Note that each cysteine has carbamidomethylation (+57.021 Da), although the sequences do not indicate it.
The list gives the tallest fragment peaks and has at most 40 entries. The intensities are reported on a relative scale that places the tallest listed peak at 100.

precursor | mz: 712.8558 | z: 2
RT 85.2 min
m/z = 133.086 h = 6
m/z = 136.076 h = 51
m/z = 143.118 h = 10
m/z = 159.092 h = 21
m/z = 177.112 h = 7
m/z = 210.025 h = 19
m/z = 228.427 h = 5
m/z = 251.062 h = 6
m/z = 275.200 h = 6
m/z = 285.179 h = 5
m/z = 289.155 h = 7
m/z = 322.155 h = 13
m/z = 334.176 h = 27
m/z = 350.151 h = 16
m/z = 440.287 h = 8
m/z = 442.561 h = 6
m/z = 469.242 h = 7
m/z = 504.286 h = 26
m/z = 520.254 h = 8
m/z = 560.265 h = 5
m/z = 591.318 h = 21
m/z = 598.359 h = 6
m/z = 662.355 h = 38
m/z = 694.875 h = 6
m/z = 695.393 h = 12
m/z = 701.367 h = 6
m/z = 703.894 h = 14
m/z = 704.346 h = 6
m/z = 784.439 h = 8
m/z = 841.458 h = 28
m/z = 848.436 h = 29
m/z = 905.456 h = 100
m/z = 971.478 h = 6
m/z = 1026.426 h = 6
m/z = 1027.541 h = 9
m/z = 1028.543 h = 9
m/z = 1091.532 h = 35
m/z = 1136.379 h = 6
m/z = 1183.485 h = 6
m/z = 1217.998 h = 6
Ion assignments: 136.08 is immonium Y, 143.12 is a2, 159.09 is immonium W, 322.16 is int. YW-CO, 334.18 is b3, 350.15 is int. YW, 440.29 is y4-CH4SO, 504.29 is y4, 520.25 is b4, 591.32 is y5, 598.36 is y6-CH4SO, 662.36 is y6, 704.35 is p-NH3^2, 784.44 is y7-CH4SO, 841.46 is y8-CH4SO, 848.44 is y7, 905.46 is y8, 1027.54 is y9-CH4SO, 1028.54 is y9-CH4SO iso1, 1091.53 is y9
Candidates, best first:
1. GIYWGWASPM[Oxidation]IK (confidence 0.99)
Mass error: +0.8 ppm
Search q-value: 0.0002
Precursor neutral mass: 1423.697 Da

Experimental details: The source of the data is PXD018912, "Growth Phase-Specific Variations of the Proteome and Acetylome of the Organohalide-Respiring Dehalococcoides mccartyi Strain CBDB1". The sample was sourced from Dehalococcoides mccartyi CBDB1. The study examines how the proteome and the lysine acetylome of the organohalide-respiring bacterium Dehalococcoides mccartyi strain CBDB1 change across growth phases when it grows on 1,2,3-trichlorobenzene. Triplicate cultures were harvested in exponential and stationary phase. A second experiment also covered the inoculum and a control culture without electron acceptor, alongside transcript quantification of reductive dehalogenase genes. Conditions of this sample: strain: CBDB1; material: cells; medium: carbonate-buffered synthetic medium with acetate, hydrogen and 1,2,3-trichlorobenzene. Digestion was done with trypsin.